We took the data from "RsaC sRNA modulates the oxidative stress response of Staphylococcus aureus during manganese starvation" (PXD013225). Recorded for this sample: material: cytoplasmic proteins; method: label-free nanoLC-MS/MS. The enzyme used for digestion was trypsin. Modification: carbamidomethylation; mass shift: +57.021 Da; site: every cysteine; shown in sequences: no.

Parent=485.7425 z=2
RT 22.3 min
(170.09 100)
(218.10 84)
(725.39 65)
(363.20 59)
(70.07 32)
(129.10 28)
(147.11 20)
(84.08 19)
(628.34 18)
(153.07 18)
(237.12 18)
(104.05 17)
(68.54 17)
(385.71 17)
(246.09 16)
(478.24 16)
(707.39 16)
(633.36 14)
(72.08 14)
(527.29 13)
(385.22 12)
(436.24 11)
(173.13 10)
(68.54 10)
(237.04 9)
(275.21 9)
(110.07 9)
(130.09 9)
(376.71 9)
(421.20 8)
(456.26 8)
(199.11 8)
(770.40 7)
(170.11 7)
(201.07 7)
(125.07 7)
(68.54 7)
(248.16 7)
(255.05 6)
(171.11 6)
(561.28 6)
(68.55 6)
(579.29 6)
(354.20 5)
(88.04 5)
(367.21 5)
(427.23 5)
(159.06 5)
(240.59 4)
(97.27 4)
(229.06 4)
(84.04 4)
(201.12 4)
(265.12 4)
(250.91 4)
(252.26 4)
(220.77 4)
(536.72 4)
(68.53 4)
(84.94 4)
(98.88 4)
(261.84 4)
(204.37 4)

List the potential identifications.
NMPTAAHTK
Certainty: 0.99

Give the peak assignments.
  218.10 a(2)
  725.39 y(7)
  363.20 y(7)++
  70.07 P immonium
  129.10 y(1)-H2O
  147.11 y(1)
  84.08 K-NH3 immonium
  628.34 y(6)
  104.05 M immonium
  246.09 b(2)
  478.24 internal-PTAAH
  707.39 y(7)-H2O
  527.29 y(5)
  385.22 y(3)
  110.07 H immonium
  130.09 y(1)-NH3
  456.26 y(4)
  199.11 internal-PT
  248.16 y(2)
  171.11 internal-PT-CO
  367.21 y(3)-H2O
  229.06 b(2)-NH3

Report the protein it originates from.
Putative pyridoxal phosphate-dependent acyltransferase (SAV0550, P60121), residues 367 to 375.

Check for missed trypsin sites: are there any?
None.